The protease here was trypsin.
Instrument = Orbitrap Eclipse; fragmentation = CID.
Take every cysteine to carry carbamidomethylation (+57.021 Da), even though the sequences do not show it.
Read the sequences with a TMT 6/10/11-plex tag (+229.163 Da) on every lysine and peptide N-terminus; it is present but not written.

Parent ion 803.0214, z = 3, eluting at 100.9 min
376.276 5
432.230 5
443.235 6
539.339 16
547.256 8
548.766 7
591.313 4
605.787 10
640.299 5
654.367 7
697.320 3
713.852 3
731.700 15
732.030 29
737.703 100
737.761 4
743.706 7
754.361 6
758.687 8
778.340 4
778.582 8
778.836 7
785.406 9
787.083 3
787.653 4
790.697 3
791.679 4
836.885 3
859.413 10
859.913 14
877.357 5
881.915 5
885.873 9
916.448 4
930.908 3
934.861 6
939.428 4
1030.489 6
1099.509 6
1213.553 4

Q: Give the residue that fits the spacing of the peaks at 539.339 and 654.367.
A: They sit 115.028 apart, and that matches aspartate (D) (residue mass 115.027).

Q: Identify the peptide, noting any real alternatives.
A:
* SDDRS(ph)LINS(ph)NMMDYK: 0.99

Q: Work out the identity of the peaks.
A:
y(1)	376.28
y(2)	539.34
y(3)	654.37
y(4)	785.41
y(5)	916.45
y(6)	1030.49
y(12) 2+	930.91
b(2)	432.23
b(3)	547.26
b(7) 2+	548.77
b(8) 2+	605.79
b(12) 2+	877.36
b(13) 2+	934.86
y(7)-H3PO4	1099.51
y(8)-H3PO4	1213.55
y(12)-H3PO4 2+	881.92
y(13)-H3PO4 2+	939.43
b(6)-H3PO4 2+	443.24
b(9)-H3PO4 2+	640.30
b(10)-H3PO4 2+	697.32
b(13)-H3PO4 2+	885.87

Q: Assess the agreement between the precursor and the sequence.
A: The theoretical m/z is 803.0207, which gives an error of +0.8 ppm.

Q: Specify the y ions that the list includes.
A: y1, y2, y3, y4, y5, y6 and y12.

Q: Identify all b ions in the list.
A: b2, b3, b7, b8, b12 and b13.

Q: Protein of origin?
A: Guanylate cyclase alpha (GCalpha, Q8IHY1), residues 2603 to 2617.